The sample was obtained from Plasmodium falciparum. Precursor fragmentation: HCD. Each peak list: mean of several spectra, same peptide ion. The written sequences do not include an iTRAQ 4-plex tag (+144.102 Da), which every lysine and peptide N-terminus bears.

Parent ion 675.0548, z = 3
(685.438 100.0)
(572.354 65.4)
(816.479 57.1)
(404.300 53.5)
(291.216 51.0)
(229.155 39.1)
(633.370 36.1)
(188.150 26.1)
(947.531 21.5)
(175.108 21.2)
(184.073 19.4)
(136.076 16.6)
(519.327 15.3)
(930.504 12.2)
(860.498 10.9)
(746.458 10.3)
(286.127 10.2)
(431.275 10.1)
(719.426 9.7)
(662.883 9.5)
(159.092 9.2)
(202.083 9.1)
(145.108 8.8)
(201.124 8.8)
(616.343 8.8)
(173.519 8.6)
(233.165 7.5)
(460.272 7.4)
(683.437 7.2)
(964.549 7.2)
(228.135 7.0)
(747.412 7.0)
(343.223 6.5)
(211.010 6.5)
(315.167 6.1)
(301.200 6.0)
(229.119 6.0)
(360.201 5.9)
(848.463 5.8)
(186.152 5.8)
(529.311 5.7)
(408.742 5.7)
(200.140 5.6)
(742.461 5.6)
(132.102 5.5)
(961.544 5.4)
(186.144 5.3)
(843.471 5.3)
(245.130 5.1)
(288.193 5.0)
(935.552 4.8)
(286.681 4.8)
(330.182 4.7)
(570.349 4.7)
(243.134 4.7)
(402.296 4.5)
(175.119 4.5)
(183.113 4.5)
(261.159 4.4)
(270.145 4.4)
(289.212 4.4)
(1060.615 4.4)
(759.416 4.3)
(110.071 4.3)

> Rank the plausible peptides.
TNVILMFLSNLNDIK
Est. probability: 0.99

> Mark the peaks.
tag ion (145.108) | internal LS-H2O (183.113) | internal SN-H2O (184.073) | internal NL-CO (200.140) | internal LS (201.124) | internal SN (202.083) | internal NL (228.135) | internal DI (229.119) | internal FL-CO (233.165) | internal LM (245.130) | internal FL (261.159) | y1+ (291.216) | internal LSN (315.167) | b2+ (360.201) | y2+ (404.300) | a3+ (431.275) | y3+ (519.327) | b4+ (572.354) | y4-NH3+ (616.343) | y4+ (633.370) | b5+ (685.438) | y5+ (746.458) | b6+ (816.479) | y6-NH3+ (843.471) | y6+ (860.498) | y7-NH3+ (930.504) | y7+ (947.531) | y8+ (1060.615)